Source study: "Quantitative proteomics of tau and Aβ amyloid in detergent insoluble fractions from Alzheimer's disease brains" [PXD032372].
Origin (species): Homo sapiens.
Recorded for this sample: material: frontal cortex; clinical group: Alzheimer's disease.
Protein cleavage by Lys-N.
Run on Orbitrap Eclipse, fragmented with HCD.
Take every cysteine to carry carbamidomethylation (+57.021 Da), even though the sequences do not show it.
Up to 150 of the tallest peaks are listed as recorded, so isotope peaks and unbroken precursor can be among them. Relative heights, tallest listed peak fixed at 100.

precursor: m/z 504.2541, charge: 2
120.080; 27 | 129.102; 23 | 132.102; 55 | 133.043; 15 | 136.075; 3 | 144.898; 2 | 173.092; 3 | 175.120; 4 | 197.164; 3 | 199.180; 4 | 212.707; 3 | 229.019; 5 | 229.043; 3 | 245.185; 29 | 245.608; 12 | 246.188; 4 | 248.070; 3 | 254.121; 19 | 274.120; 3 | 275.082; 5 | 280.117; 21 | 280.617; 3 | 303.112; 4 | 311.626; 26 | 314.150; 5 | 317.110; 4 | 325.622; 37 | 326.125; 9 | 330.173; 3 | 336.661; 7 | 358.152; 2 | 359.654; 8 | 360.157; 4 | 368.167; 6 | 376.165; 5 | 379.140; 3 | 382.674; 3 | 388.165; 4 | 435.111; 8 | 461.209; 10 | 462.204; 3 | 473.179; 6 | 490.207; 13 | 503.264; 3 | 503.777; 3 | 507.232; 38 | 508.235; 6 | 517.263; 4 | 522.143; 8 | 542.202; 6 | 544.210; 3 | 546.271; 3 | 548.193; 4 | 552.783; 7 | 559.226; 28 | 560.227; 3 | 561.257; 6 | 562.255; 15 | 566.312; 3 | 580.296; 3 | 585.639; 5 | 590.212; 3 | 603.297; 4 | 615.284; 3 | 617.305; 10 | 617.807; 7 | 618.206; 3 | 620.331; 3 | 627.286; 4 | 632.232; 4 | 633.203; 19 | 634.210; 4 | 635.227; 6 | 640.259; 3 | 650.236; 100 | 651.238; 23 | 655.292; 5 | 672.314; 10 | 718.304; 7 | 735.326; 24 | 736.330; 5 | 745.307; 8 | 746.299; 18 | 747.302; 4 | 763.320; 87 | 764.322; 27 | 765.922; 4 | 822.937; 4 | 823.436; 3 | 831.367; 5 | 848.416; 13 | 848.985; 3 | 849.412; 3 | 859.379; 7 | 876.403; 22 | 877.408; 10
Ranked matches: {"KSCNCLLL": "99%"}
PTMs: only the fixed ones | Molecular formula: C41H74N12O13S2 | Precursor mass error: -0.3 ppm | Explained intensity: 55% | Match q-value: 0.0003 | Protein match: Alpha-enolase (ENO1, P06733) | Protein's organism: Homo sapiens | Measured neutral mass: 1006.494 Da | Residues the ladder does not order: K1-C3
Fragment annotation: b5+ 650.236, b6+ 763.320, y1+ 132.102, b5++ 325.622, y2+ 245.185, b6+ 13C 764.322, a6+ 735.326, b5+ 13C 651.238, b7+ 876.403, b6-NH3+ 746.299, Imm-C(cam) 133.043, b4+ 490.207, b4++ 245.608, b7+ 13C 877.408, b5++ 13C 326.125, int CNC 435.111, int SCNC 522.143, b6-H2O+ 745.307, b7-NH3+ 859.379, b4-NH3+ 473.179, b3+ 376.165, a6+ 13C 736.330, int CN 275.082, int NCL 388.165, b6-NH3+ 13C 747.302, b5-H2O+ 632.232, b5-NH3++ 317.110, int CNCL 548.193, y2+ 13C 246.188, int SC 248.070, int CL 274.120, b3-H2O+ 358.152